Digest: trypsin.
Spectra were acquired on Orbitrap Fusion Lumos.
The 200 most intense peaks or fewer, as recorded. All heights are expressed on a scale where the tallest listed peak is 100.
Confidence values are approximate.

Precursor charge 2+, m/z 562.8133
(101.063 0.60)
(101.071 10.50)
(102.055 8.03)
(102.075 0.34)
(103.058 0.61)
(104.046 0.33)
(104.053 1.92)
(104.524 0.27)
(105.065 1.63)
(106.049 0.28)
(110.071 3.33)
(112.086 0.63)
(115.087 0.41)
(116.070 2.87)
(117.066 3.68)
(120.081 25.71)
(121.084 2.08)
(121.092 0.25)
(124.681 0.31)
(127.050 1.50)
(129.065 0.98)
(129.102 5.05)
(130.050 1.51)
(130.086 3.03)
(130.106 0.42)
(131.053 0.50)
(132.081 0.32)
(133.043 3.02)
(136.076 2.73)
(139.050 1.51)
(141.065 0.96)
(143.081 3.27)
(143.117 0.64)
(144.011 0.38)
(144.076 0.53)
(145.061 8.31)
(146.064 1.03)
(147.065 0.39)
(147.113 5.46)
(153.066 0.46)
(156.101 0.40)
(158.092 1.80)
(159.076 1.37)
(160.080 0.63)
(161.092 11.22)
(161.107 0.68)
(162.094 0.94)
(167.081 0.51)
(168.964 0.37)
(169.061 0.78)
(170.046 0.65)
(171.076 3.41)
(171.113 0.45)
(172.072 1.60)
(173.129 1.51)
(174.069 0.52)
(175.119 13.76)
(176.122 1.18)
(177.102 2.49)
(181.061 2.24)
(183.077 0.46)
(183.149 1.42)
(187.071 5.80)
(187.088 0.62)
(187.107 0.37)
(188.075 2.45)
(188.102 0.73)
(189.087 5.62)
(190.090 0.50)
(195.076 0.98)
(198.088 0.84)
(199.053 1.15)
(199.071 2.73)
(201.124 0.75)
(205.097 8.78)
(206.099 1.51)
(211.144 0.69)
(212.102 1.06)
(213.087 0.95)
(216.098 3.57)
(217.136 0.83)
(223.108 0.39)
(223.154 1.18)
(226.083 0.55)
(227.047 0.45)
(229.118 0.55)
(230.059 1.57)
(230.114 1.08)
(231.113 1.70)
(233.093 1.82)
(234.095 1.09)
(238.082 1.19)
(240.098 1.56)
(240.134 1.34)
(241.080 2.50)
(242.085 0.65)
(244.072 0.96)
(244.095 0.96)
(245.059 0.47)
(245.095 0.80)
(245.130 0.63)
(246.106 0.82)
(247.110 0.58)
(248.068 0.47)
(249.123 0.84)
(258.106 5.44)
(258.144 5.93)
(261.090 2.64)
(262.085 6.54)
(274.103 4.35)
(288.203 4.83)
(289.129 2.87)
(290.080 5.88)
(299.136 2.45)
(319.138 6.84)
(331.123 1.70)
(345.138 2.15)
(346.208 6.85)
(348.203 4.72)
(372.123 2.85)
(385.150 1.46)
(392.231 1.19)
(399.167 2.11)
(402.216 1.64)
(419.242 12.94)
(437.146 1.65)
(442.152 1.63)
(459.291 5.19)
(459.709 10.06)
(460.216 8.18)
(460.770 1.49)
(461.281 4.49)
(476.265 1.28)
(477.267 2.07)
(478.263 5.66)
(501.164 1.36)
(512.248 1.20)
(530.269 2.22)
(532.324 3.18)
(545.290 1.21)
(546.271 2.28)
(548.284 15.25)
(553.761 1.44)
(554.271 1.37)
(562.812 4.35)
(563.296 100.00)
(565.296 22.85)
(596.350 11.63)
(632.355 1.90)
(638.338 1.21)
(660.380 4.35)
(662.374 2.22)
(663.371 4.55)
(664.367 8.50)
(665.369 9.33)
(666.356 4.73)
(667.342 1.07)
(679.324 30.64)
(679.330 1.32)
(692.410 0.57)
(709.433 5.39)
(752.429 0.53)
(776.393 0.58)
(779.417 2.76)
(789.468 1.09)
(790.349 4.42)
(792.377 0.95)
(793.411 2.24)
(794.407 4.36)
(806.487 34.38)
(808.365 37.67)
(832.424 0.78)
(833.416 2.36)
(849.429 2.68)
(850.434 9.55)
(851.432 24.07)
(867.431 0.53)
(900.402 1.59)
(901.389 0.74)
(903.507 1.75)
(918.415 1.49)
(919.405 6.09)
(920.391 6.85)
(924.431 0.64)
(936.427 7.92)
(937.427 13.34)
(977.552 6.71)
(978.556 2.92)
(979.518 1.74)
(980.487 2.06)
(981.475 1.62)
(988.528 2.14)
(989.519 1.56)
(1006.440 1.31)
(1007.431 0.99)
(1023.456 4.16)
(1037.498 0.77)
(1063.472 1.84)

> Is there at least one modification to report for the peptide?
None.

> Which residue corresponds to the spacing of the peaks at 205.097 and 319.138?
It works out to 114.041, which fits asparagine (N) (residue mass 114.043).

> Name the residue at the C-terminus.
It is lysine (K).

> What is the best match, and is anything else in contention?
FGNPLHIAQK (confidence 0.99)

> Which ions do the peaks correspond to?
101.071 is imm. Q, 102.075 is imm. Q iso1, 110.071 is imm. H, 120.081 is imm. F, 121.084 is imm. F iso1, 129.102 is y1-H2O+, 130.086 is y1-NH3+, 130.106 is y1-H2O+ iso1, 147.113 is y1+, 177.102 is a2+, 187.088 is b2-H2O+, 205.097 is b2+, 206.099 is b2+ iso1, 258.144 is y2-NH3+, 319.138 is b3+, 346.208 is y3+, 348.203 is int. PLH, 399.167 is b4-NH3+, 459.291 is y4+, 460.770 is y8++, 512.248 is b5-NH3+, 532.324 is int. PLHIA, 562.812 is p++, 596.350 is y5+, 660.380 is int. PLHIAQ, 692.410 is y6-NH3+, 709.433 is y6+, 779.417 is b7+, 789.468 is y7-NH3+, 806.487 is y7+, 903.507 is y8-NH3+, 977.552 is y9+, 978.556 is y9+ iso1

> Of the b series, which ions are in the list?
b2, b3 and b7.